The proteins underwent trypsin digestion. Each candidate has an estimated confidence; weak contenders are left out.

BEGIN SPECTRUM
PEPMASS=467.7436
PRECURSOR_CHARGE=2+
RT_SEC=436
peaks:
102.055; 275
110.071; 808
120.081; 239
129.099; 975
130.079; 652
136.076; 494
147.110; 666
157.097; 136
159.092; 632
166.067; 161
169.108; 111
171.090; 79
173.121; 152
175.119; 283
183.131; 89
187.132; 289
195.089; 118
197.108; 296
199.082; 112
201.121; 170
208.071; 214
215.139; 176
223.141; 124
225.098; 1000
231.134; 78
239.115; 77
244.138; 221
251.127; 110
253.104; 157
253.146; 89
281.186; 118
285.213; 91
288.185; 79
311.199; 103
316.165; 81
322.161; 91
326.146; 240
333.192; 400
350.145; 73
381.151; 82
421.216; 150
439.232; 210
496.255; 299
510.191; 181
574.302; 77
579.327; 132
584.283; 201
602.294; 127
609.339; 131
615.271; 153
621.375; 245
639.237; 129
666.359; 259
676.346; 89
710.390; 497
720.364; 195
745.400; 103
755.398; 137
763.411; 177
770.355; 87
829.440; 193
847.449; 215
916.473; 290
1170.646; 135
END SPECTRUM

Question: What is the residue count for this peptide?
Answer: A total of 7 residues.

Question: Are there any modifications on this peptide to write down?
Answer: The answer is no.

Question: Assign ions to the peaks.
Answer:
mz,ion
333.192,y2+
496.255,y3+
609.339,y4+
710.390,y5+
847.449,y6+
225.098,b2+
326.146,b3+
439.232,b4+
602.294,b5+
316.165,y2-NH3+
829.440,y6-H2O+
421.216,b4-H2O+
584.283,b5-H2O+
770.355,b6-H2O+
574.302,a5+
215.139,internal-TI
239.115,internal-HT
110.071,imm. H
136.076,imm. Y
159.092,imm. W

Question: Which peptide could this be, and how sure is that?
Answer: {"SHTIYWK": 0.99}

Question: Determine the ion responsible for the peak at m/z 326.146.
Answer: The peak at m/z 326.146 is assigned to b3+, which represents the first 3 residues (SHT), charge 1+.